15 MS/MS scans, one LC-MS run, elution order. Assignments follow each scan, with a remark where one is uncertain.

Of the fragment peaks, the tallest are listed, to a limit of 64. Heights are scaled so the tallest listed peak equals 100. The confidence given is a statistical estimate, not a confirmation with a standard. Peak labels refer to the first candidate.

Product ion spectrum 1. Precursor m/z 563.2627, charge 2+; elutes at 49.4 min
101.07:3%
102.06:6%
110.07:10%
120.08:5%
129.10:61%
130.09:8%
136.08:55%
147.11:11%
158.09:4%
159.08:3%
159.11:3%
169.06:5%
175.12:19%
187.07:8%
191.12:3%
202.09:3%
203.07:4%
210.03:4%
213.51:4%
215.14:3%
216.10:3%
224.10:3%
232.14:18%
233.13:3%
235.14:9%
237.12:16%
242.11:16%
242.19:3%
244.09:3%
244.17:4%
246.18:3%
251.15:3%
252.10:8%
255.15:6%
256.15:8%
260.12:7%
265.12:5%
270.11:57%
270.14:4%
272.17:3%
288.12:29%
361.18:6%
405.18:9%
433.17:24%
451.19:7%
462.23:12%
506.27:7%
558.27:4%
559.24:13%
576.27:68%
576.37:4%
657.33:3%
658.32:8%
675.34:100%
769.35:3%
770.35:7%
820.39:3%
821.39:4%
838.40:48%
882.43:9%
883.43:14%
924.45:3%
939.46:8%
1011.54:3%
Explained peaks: 175.12 [y1 +R] | 232.14 [y2 +G] | 361.18 [y3 +E] | 462.23 [y4 +T] | 576.27 [y5 +N] | 675.34 [y6 +V] | 838.40 [y7 +Y] | 939.46 [y8 +T] | 187.07 [b2 +(fo)-SA] | 288.12 [b3 +T] | 451.19 [b4 +Y] | 158.09 [y1-NH3] | 558.27 [y5-H2O] | 559.24 [y5-NH3] | 657.33 [y6-H2O] | 658.32 [y6-NH3] | 820.39 [y7-H2O] | 169.06 [b2-H2O] | 270.11 [b3-H2O] | 433.17 [b4-H2O] | 159.08 [a2] | 260.12 [a3] | 216.10 [int. NT] | 237.12 [int. TY-CO] | 265.12 [int. TY] | 102.06 [E immonium] | 136.08 [Y immonium]
Best match: (fo)-SATYVNTEGR (high, 90%)
PTMs: formylation on the N-terminus
Protein match: NADH-ubiquinone oxidoreductase 75 kDa subunit, mitochondrial (Ndufs1, Q91VD9)

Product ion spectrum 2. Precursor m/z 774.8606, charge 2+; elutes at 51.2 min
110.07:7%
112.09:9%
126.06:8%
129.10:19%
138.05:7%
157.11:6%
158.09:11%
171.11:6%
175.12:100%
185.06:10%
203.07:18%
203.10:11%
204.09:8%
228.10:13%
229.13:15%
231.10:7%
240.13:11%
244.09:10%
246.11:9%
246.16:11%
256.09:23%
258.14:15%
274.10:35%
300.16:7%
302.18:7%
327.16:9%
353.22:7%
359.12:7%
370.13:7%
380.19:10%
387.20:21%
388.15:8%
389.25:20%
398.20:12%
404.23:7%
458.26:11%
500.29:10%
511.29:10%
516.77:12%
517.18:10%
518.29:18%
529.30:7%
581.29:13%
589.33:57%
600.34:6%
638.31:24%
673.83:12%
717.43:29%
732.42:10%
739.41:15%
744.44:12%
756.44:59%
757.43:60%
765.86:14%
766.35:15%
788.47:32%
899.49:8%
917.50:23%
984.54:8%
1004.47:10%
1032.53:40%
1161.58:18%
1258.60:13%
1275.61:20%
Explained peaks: 175.12 [y1 +R] | 389.25 [y3 +TI] | 518.29 [y4 +E] | 589.33 [y5 +A] | 717.43 [y6 +K] | 788.47 [y7 +A] | 917.50 [y8 +E] | 1032.53 [y9 +D] | 516.77 [y9^2+] | 1161.58 [y10 +E] | 581.29 [y10^2+] | 1275.61 [y11 +N] | 638.31 [y11^2+] | 673.83 [y12^2+ +A] | 203.07 [b2 +(fo)-SS] | 274.10 [b3 +A] | 388.15 [b4 +N] | 517.18 [b5 +E] | 157.11 [y1-H2O] | 158.09 [y1-NH3] | 500.29 [y4-H2O] | 899.49 [y8-H2O] | 1258.60 [y11-NH3] | 185.06 [b2-H2O] | 256.09 [b3-H2O] | 370.13 [b4-H2O] | 246.11 [a3] | 765.86 [p-H2O^2+] | 766.35 [p-NH3^2+] | 203.10 [int. ET-CO] | 231.10 [int. ET] | 244.09 [int. NE] | 359.12 [int. NED] | 112.09 [R-NH3 immonium]
Best match: (fo)-SSANEDEAKAETIR (moderate, 80%); or S(fo)SANEDEAKAETIR (very low, 5%); or SS(fo)ANEDEAKAETIR (very low, 5%)
Too few site-determining ions to place the modification firmly.
Protein match: Synapsin-2 (Syn2, Q64332)

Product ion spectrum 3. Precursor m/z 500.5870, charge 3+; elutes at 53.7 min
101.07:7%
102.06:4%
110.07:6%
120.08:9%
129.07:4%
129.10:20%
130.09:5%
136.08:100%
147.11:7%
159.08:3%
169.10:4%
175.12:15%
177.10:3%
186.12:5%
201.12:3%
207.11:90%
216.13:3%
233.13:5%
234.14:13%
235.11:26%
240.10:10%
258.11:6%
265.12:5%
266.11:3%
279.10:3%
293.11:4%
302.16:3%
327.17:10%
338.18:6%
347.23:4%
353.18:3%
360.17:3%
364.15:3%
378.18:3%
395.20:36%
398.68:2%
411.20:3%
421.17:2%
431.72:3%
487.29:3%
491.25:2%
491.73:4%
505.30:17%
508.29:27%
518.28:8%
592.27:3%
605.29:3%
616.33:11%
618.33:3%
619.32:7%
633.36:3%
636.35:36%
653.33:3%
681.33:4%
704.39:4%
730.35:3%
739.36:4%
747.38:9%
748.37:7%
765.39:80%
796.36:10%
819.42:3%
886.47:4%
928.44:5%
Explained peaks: 147.11 [y1 +K] | 234.14 [y2 +S] | 347.23 [y3 +L] | 505.30 [y5 +GT] | 633.36 [y6 +Q] | 704.39 [y7 +A] | 819.42 [y8 +D] | 518.28 [b5] | 681.33 [b6 +Y] | 796.36 [b7 +D] | 398.68 [b7^2+] | 129.10 [y1-H2O] | 130.09 [y1-NH3] | 216.13 [y2-H2O] | 487.29 [y5-H2O] | 616.33 [y6-NH3] | 653.33 [a6] | 421.17 [int. AYDA] | 101.07 [Q immonium] | 120.08 [F immonium] | 136.08 [Y immonium]
Best match: (cam)-GFKGAYDAQGTLSK (low, 50%); or GFK(cam)GAYDAQGTLSK (very low, 20%)
Too few site-determining ions to place the modification firmly.

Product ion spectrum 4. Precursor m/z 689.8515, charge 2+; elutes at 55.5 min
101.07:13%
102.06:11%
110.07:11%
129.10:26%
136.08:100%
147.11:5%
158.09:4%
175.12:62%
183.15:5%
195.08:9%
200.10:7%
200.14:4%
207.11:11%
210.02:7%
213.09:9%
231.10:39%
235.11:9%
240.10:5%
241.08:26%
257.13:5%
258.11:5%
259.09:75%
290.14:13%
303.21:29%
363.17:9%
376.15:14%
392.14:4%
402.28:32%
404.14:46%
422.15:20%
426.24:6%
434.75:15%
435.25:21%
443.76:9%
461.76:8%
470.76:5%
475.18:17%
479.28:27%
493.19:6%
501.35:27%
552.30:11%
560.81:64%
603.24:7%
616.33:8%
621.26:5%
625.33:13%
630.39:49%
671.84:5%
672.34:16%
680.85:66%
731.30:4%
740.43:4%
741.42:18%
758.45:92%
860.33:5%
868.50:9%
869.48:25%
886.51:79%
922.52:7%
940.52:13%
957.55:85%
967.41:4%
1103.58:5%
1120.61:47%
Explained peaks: 175.12 [y1 +R] | 303.21 [y2 +K] | 402.28 [y3 +V] | 501.35 [y4 +V] | 630.39 [y5 +E] | 758.45 [y6 +Q] | 886.51 [y7 +Q] | 443.76 [y7^2+] | 957.55 [y8 +A] | 479.28 [y8^2+] | 1120.61 [y9 +Y] | 560.81 [y9^2+] | 625.33 [y10^2+ +E] | 259.09 [b2 +EE] | 422.15 [b3 +Y] | 493.19 [b4 +A] | 621.26 [b5 +Q] | 158.09 [y1-NH3] | 740.43 [y6-H2O] | 741.42 [y6-NH3] | 868.50 [y7-H2O] | 869.48 [y7-NH3] | 434.75 [y7-H2O^2+] | 435.25 [y7-NH3^2+] | 940.52 [y8-NH3] | 470.76 [y8-NH3^2+] | 1103.58 [y9-NH3] | 552.30 [y9-NH3^2+] | 616.33 [y10-H2O^2+] | 241.08 [b2-H2O] | 404.14 [b3-H2O] | 475.18 [b4-H2O] | 603.24 [b5-H2O] | 731.30 [b6-H2O] | 102.06 [a1] | 231.10 [a2] | 680.85 [p-H2O^2+] | 200.10 [int. AQ] | 207.11 [int. YA-CO] | 235.11 [int. YA] | 240.10 [int. QE-H2O] | 257.13 [int. QQ] | 258.11 [int. QE] | 363.17 [int. YAQ] | 101.07 [Q immonium] | 136.08 [Y immonium]
Best match: EEYAQQEVVKR (very high, 99%)
PTMs: none
Protein match: 2',3'-cyclic-nucleotide 3'-phosphodiesterase (Cnp, P16330)

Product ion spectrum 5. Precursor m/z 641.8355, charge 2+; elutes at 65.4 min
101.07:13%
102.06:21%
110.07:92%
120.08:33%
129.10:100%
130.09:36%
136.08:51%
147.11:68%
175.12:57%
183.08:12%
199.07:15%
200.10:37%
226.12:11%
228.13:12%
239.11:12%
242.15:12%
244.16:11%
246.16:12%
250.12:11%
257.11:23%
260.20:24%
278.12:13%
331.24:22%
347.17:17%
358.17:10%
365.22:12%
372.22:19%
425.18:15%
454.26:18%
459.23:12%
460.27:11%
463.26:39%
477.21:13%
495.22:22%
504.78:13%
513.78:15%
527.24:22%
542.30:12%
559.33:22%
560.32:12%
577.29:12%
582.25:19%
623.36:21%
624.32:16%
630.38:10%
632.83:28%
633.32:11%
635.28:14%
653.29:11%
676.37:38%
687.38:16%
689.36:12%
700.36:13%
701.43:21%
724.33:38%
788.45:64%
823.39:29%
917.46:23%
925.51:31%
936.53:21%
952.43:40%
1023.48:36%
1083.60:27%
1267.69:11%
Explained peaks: 147.11 [y1 +K] | 260.20 [y2 +L] | 331.24 [y3 +A] | 460.27 [y4 +E] | 630.38 [y6 +AV] | 701.43 [y7 +A] | 788.45 [y8 +S] | 925.51 [y9 +H] | 463.26 [y9^2+] | 513.78 [y10^2+ +T] | 257.11 [b2 +(fo)-EV] | 358.17 [b3 +T] | 495.22 [b4 +H] | 582.25 [b5 +S] | 653.29 [b6 +A] | 724.33 [b7 +A] | 823.39 [b8 +V] | 952.43 [b9 +E] | 1023.48 [b10 +A] | 129.10 [y1-H2O] | 130.09 [y1-NH3] | 454.26 [y9-H2O^2+] | 504.78 [y10-H2O^2+] | 477.21 [b4-H2O] | 635.28 [b6-H2O] | 632.83 [p-H2O^2+] | 633.32 [p-NH3^2+] | 239.11 [int. TH] | 242.15 [int. AAV] | 102.06 [E immonium] | 110.07 [H immonium]
Best match: (fo)-EVTHSAAVEALK (high, 85%)
PTMs: formylation on the N-terminus

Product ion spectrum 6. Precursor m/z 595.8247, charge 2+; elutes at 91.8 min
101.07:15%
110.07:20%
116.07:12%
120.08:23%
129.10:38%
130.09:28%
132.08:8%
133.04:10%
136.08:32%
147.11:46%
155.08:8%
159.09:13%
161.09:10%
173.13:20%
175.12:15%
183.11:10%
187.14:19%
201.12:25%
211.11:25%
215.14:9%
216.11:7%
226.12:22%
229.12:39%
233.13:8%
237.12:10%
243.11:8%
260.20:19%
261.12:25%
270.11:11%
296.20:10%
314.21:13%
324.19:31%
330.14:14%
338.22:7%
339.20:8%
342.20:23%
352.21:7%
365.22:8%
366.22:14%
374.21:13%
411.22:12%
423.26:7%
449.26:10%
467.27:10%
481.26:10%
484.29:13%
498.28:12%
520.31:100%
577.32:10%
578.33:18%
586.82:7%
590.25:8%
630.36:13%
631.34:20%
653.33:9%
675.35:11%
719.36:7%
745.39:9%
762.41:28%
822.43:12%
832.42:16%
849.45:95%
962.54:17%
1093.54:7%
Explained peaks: 147.11 [y1 +K] | 260.20 [y2 +I] | 423.26 [y3 +Y] | 520.31 [y4 +P] | 762.41 [y6 +NQ] | 849.45 [y7 +S] | 962.54 [y8 +L] | 229.12 [b2 +(fo)-VT] | 342.20 [b3 +L] | 129.10 [y1-H2O] | 130.09 [y1-NH3] | 631.34 [y5-NH3] | 745.39 [y6-NH3] | 832.42 [y7-NH3] | 211.11 [b2-H2O] | 324.19 [b3-H2O] | 411.22 [b4-H2O] | 653.33 [b6-H2O] | 201.12 [a2] | 314.21 [a3] | 586.82 [p-H2O^2+] | 187.14 [int. TL-CO] | 215.14 [int. TL] | 226.12 [int. QP] | 233.13 [int. PY-CO] | 243.11 [int. NQ] | 261.12 [int. PY] | 330.14 [int. SNQ] | 374.21 [int. PYI] | 101.07 [Q immonium] | 136.08 [Y immonium]
Best match: (fo)-VTLSNQPYIK (high, 85%); or VT(fo)LSNQPYIK (very low, 5%)
Too few site-determining ions to place the modification firmly.
PTMs: formylation on the N-terminus
Protein match: Thy-1 membrane glycoprotein (Thy1, P01831)

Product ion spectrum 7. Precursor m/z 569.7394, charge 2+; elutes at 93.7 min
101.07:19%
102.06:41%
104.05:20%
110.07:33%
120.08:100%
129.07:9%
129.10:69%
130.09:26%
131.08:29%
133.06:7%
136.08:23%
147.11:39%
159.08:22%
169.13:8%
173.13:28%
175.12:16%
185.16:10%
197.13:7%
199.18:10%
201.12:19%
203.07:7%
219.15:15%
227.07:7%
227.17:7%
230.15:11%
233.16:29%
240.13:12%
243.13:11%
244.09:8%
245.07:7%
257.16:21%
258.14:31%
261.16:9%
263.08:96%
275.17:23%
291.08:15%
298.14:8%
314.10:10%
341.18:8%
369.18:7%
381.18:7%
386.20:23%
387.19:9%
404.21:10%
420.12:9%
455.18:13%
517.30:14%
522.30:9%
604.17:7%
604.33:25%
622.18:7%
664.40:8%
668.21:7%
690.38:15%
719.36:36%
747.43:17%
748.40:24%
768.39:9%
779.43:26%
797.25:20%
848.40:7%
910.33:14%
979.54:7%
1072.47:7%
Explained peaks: 147.11 [y1 +K] | 275.17 [y2 +Q] | 404.21 [y3 +E] | 517.30 [y4 +L] | 604.33 [y5 +S] | 719.36 [y6 +D] | 848.40 [y7 +E] | 291.08 [b2 +C(pyrocam)F] | 420.12 [b3 +E] | 622.18 [b5 +DS] | 129.10 [y1-H2O] | 130.09 [y1-NH3] | 257.16 [y2-H2O] | 258.14 [y2-NH3] | 386.20 [y3-H2O] | 387.19 [y3-NH3] | 604.17 [b5-H2O] | 263.08 [a2] | 101.07 [Q immonium] | 102.06 [E immonium] | 120.08 [F immonium]
Best match: C(pyrocam)FEDSLEQK (moderate, 75%)

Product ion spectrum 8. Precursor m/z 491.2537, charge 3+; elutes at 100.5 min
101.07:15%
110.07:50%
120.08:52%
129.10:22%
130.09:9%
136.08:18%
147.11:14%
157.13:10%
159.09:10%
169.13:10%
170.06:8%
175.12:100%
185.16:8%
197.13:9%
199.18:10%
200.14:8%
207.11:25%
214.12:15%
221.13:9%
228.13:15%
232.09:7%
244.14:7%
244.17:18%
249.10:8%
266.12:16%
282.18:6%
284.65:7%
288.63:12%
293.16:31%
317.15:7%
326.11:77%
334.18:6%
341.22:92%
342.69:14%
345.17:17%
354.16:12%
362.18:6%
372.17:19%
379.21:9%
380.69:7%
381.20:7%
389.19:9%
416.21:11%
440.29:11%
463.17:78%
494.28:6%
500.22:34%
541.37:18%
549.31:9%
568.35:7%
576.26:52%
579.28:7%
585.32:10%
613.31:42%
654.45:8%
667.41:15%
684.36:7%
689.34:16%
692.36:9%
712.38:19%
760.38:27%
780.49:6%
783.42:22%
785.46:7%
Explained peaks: 175.12 [y1 +R] | 326.11 [y2 +C(triox)] | 463.17 [y3 +H] | 232.09 [y3^2+] | 576.26 [y4 +L] | 288.63 [y4^2+] | 689.34 [y5 +L] | 345.17 [y5^2+] | 760.38 [y6 +A] | 380.69 [y6^2+] | 372.17 [b3 +SFH] | 500.22 [b4 +Q] | 613.31 [b5 +L] | 712.38 [b6 +V] | 783.42 [b7 +A] | 354.16 [b3-H2O] | 207.11 [a2] | 585.32 [a5] | 266.12 [int. HQ] | 341.22 [int. QLV] | 379.21 [int. HQL] | 101.07 [Q immonium] | 110.07 [H immonium] | 120.08 [F immonium]
Best match: SFHQLVALLHC(triox)R (high, 90%)
PTMs: trioxidation on C11
Protein match: Protein tweety homolog 1 (Ttyh1, Q9D3A9)

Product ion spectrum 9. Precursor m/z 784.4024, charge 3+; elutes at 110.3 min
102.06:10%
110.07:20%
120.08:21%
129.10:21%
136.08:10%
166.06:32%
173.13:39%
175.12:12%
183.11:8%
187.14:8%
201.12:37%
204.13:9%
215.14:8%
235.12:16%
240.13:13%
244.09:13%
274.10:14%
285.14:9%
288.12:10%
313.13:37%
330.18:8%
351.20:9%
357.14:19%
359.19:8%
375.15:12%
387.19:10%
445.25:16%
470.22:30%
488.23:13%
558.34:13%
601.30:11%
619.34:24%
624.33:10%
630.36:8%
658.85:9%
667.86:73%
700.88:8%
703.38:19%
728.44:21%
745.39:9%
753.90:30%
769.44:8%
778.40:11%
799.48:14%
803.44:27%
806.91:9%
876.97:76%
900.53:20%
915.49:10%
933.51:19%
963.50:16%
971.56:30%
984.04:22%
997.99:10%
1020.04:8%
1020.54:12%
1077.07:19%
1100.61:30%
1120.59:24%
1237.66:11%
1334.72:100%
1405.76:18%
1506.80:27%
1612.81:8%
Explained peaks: 204.13 [y2 +GK] | 351.20 [y3 +F] | 601.30 [y5 +SY] | 769.44 [y13^2+] | 963.50 [y17^2+] | 1020.04 [y18^2+ +I] | 166.06 [b1 +(fo)-H] | 313.13 [b2 +F] | 129.10 [y1-H2O] | 285.14 [a2] | 778.40 [p-H2O^3+] | 102.06 [E immonium] | 110.07 [H immonium] | 120.08 [F immonium] | 136.08 [Y immonium] | 1020.54 [y18^2+ M+1]
Best match: (fo)-HFISGDEPKEKLELVSYFGK (low, 40%)

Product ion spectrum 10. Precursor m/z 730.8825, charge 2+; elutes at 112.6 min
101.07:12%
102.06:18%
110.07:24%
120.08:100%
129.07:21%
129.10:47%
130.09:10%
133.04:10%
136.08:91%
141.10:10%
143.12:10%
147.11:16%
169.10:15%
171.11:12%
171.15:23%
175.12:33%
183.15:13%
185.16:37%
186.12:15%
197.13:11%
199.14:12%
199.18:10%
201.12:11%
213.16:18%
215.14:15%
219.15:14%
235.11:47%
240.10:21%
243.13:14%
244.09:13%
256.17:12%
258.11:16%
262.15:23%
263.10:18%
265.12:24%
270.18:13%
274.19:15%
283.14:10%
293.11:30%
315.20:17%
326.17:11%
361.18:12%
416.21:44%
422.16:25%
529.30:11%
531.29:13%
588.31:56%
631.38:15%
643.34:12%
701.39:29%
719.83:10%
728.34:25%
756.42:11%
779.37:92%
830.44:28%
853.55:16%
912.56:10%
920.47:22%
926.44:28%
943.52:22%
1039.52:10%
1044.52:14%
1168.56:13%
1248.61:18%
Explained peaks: 147.11 [y1 +K] | 416.21 [y4 +PS(fo)G] | 529.30 [y5 +L] | 643.34 [y6 +N] | 756.42 [y7 +L] | 1044.52 [y9 +C(cam)Q] | 1248.61 [y11 +GF] | 213.16 [b2 +VL] | 270.18 [b3 +G] | 129.10 [y1-H2O] | 130.09 [y1-NH3] | 186.12 [y2-H2O] | 185.16 [a2] | 326.17 [int. LPS(fo)] | 101.07 [Q immonium] | 120.08 [F immonium] | 133.04 [C(cam) immonium]
Best match: VLGFC(cam)QLNLPS(fo)GK (moderate, 70%)

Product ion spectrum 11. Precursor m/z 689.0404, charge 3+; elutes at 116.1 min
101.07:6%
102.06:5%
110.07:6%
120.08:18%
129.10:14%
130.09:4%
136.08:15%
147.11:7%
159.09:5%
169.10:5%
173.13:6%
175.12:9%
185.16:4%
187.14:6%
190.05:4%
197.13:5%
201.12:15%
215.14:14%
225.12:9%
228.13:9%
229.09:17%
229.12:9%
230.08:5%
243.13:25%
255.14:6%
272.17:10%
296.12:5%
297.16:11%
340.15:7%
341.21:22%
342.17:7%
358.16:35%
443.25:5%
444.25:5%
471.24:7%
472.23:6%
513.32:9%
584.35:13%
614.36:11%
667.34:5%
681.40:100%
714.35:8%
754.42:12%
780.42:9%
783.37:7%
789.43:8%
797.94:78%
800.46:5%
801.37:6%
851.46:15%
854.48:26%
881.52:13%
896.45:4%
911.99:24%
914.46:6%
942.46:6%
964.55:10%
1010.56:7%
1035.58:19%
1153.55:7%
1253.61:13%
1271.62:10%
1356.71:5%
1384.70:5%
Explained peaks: 175.12 [y1 +R] | 272.17 [y2 +P] | 513.32 [y4 +QL] | 584.35 [y5 +A] | 681.40 [y6 +P] | 341.21 [y6^2+] | 881.52 [y8 +SL] | 1010.56 [y9 +E] | 754.42 [y13^2+] | 797.94 [y14^2+ +S] | 854.48 [y15^2+ +I] | 911.99 [y16^2+ +D] | 243.13 [b2 +(fo)-TL] | 358.16 [b3 +D] | 471.24 [b4 +I] | 942.46 [b8] | 1271.62 [b11 +LES] | 1384.70 [b12 +L] | 255.14 [y2-NH3] | 789.43 [y14-NH3^2+] | 225.12 [b2-H2O] | 340.15 [b3-H2O] | 1253.61 [b11-H2O] | 102.06 [a1] | 215.14 [a2] | 443.25 [a4] | 914.46 [a8] | 1356.71 [a12] | 169.10 [int. PA] | 173.13 [int. IS-CO] | 201.12 [int. IS] | 229.09 [int. NN] | 229.12 [int. LD] | 297.16 [int. PAQ] | 472.23 [int. SNNR] | 101.07 [Q immonium]
Best match: (fo)-TLDISNNRLESLPAQLPR (moderate, 70%); or T(fo)LDISNNRLESLPAQLPR (very low, 15%)
Too few site-determining ions to place the modification firmly.
Protein match: Oligodendrocyte-myelin glycoprotein (Omg, Q63912)

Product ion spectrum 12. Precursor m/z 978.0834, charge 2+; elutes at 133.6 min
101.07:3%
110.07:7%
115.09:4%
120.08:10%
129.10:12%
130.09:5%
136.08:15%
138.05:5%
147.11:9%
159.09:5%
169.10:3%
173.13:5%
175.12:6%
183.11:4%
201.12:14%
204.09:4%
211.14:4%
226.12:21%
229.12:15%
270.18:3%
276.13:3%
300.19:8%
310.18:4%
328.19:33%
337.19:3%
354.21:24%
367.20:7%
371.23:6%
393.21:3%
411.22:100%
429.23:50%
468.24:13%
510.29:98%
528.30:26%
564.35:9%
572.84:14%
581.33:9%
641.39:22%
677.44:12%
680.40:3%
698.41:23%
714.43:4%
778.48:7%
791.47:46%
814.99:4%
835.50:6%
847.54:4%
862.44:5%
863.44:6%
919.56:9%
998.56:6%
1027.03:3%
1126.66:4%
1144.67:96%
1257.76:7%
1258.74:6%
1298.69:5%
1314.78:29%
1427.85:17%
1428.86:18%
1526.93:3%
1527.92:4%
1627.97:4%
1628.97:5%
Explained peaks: 147.11 [y1 +K] | 310.18 [y2 +Y] | 367.20 [y3 +G] | 468.24 [y4 +T] | 581.33 [y5 +I] | 791.47 [y7 +PI] | 919.56 [y8 +K] | 1144.67 [y10 +PQ] | 572.84 [y10^2+] | 1257.76 [y11 +I] | 1314.78 [y12 +G] | 1427.85 [y13 +L] | 714.43 [y13^2+] | 1526.93 [y14 +V] | 1627.97 [y15 +T] | 229.12 [b2 +(fo)-SL] | 328.19 [b3 +V] | 429.23 [b4 +T] | 528.30 [b5 +V] | 641.39 [b6 +L] | 698.41 [b7 +G] | 129.10 [y1-H2O] | 130.09 [y1-NH3] | 1126.66 [y10-H2O] | 411.22 [b4-H2O] | 510.29 [b5-H2O] | 680.40 [b7-H2O] | 1628.97 [b16-NH3] | 814.99 [b16-NH3^2+] | 201.12 [a2] | 300.19 [a3] | 211.14 [int. IP] | 226.12 [int. PQ] | 270.18 [int. VLG] | 354.21 [int. PQK] | 371.23 [int. TVLG] | 564.35 [int. PQKPI] | 677.44 [int. PQKPII] | 101.07 [Q immonium] | 136.08 [Y immonium] | 1428.86 [y13 M+1] | 1527.92 [y14 M+1]
Best match: (fo)-SLVTVLGIPQKPIITGYK (high, 90%)
PTMs: formylation on the N-terminus
Protein match: Cell adhesion molecule 3 (Cadm3, Q99N28)

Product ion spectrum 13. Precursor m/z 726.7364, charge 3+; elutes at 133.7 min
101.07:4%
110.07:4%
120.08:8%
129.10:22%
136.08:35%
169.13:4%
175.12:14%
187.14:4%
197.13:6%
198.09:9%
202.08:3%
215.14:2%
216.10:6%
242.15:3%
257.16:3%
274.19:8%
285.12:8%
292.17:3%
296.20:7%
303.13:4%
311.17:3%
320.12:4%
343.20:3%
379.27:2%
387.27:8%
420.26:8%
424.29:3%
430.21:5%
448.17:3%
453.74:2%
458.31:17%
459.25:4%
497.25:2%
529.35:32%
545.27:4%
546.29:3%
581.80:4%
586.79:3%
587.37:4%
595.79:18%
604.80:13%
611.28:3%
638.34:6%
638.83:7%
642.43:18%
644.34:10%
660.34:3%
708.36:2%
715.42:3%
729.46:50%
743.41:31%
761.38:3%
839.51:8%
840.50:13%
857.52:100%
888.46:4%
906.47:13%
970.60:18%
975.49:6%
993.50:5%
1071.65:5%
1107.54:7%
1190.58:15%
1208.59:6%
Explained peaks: 175.12 [y1 +R] | 274.19 [y2 +V] | 387.27 [y3 +I] | 458.31 [y4 +A] | 529.35 [y5 +A] | 642.43 [y6 +L] | 729.46 [y7 +S] | 857.52 [y8 +Q] | 970.60 [y9 +I] | 1071.65 [y10 +T] | 320.12 [b2 +(fo)-QY] | 545.27 [b4 +KP] | 644.34 [b5 +V] | 743.41 [b6 +V] | 906.47 [b7 +Y] | 453.74 [b7^2+] | 993.50 [b8 +S] | 497.25 [b8^2+] | 1107.54 [b9 +N] | 1208.59 [b10 +T] | 604.80 [b10^2+] | 257.16 [y2-NH3] | 839.51 [y8-H2O] | 840.50 [y8-NH3] | 420.26 [y8-H2O^2+] | 430.21 [b3-H2O] | 216.10 [b3-NH3^2+] | 888.46 [b7-H2O] | 975.49 [b8-H2O] | 1190.58 [b10-H2O] | 595.79 [b10-H2O^2+] | 715.42 [a6] | 169.13 [int. PV-CO] | 187.14 [int. TI-CO] | 197.13 [int. PV] | 202.08 [int. SN] | 215.14 [int. TI] | 242.15 [int. IQ] | 285.12 [int. SNT-H2O] | 292.17 [int. YK] | 296.20 [int. PVV] | 303.13 [int. SNT] | 343.20 [int. TIQ] | 424.29 [int. KPVV] | 546.29 [int. PVVYS] | 660.34 [int. PVVYSN] | 101.07 [Q immonium] | 136.08 [Y immonium]
Best match: (fo)-QYKPVVYSNTIQSLAAIVR (high, 90%)
PTMs: formylation on the N-terminus
Protein match: Guanine nucleotide-binding protein G(o) subunit alpha (Gnao1, P18872)

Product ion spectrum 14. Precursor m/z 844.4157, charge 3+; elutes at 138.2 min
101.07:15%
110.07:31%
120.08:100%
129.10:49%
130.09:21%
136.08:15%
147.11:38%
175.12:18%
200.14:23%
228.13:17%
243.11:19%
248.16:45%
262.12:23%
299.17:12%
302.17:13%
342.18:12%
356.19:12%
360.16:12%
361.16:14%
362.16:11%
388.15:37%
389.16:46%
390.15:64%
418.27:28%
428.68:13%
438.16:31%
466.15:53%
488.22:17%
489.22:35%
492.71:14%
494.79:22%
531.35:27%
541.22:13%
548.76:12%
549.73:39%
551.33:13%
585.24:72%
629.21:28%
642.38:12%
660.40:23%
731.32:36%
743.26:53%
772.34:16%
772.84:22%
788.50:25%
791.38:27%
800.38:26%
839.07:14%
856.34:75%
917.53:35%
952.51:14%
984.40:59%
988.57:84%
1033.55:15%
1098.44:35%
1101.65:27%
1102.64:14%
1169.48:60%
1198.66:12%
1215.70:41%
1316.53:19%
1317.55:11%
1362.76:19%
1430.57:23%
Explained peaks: 147.11 [y1 +K] | 248.16 [y2 +T] | 418.27 [y4 +GL] | 531.35 [y5 +L] | 660.40 [y6 +E] | 788.50 [y7 +K] | 917.53 [y8 +E] | 988.57 [y9 +A] | 494.79 [y9^2+] | 1101.65 [y10 +L] | 551.33 [y10^2+] | 1215.70 [y11 +N] | 1362.76 [y12 +F] | 1033.55 [y18^2+] | 466.15 [b4] | 629.21 [b5 +Y] | 743.26 [b6 +N] | 856.34 [b7 +L] | 428.68 [b7^2+] | 984.40 [b8 +Q] | 492.71 [b8^2+] | 1098.44 [b9 +N] | 549.73 [b9^2+] | 1169.48 [b10 +A] | 585.24 [b10^2+] | 772.34 [b13^2+ +FNL] | 129.10 [y1-H2O] | 130.09 [y1-NH3] | 642.38 [y6-H2O] | 1198.66 [y11-NH3] | 541.22 [b9-NH3^2+] | 438.16 [a4] | 200.14 [int. NL-CO] | 228.13 [int. NL] | 243.11 [int. QN] | 262.12 [int. FN] | 299.17 [int. NLA] | 356.19 [int. NLQ] | 101.07 [Q immonium] | 110.07 [H immonium] | 120.08 [F immonium] | 136.08 [Y immonium] | 772.84 [b13^2+ M+1]
Best match: C(cam)N(-nh3)AHYNLQNAFNLAEKELGLTK (moderate, 70%)

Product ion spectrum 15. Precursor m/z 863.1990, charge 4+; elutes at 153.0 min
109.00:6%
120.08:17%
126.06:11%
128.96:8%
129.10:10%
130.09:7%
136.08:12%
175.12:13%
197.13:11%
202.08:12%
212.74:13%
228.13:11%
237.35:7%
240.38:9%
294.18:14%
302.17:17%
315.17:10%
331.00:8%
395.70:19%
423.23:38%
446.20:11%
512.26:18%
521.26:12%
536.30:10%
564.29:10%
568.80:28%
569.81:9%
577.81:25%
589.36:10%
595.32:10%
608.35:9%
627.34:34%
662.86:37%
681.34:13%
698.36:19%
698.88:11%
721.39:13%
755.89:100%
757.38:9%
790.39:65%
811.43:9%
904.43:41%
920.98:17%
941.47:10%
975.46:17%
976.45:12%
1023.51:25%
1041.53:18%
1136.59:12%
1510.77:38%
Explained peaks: no ion series assigned
Best match: not identified

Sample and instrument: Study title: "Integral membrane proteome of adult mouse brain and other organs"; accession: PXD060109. organism=Mus musculus. Sample conditions: genotype: wild type; material: forebrain; extract: integral membrane fraction (carbonate-extracted); time: adult. The digesting enzyme was trypsin.